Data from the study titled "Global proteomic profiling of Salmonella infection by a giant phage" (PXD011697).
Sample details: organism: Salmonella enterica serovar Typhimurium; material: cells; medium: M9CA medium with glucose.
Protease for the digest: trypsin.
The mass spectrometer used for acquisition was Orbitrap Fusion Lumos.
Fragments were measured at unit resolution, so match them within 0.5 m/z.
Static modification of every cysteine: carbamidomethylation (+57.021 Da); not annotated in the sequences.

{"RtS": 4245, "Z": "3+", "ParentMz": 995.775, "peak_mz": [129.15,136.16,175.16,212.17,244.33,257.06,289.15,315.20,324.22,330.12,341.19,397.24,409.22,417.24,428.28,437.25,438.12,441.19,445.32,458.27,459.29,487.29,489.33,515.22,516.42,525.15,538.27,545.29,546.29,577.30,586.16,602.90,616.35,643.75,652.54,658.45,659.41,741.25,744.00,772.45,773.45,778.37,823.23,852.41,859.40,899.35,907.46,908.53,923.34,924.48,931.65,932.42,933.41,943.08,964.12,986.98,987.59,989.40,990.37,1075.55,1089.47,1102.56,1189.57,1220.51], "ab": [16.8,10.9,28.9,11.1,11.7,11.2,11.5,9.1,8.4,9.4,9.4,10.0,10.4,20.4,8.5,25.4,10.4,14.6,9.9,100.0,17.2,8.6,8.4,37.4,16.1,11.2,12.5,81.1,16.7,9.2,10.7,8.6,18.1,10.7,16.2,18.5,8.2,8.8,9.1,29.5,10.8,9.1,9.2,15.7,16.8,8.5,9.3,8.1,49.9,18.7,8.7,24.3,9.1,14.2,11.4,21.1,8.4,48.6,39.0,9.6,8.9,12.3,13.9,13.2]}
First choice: KWDM[Oxidation]QFAPSICQQCSIGCNISPGER
How sure: very strong
Calculated mass: 2984.3038 Da | Bonds covered: 14 of 24 | Residues the ladder does not order: K1-W2, D3-M4, Q5-F6, P8-I10, C11-C14, P22-E24
Identified fragments: [(175.16, "y1+"), (289.15, "b4++"), (315.20, "b2+"), (441.19, "y4-NH3+"), (458.27, "y4+"), (459.29, "y4+ M+1"), (545.29, "y5+"), (546.29, "y5+ M+1"), (577.30, "b4+"), (658.45, "y6+"), (659.41, "y6+ M+1"), (772.45, "y7+"), (773.45, "y7+ M+1"), (852.41, "b6+"), (923.34, "b7+"), (924.48, "b7+ M+1"), (932.42, "y8+"), (933.41, "y8+ M+1"), (989.40, "y9+"), (990.37, "y9+ M+1"), (1089.47, "b9-H2O+"), (1102.56, "y10+"), (1189.57, "y11+"), (1220.51, "b10+")]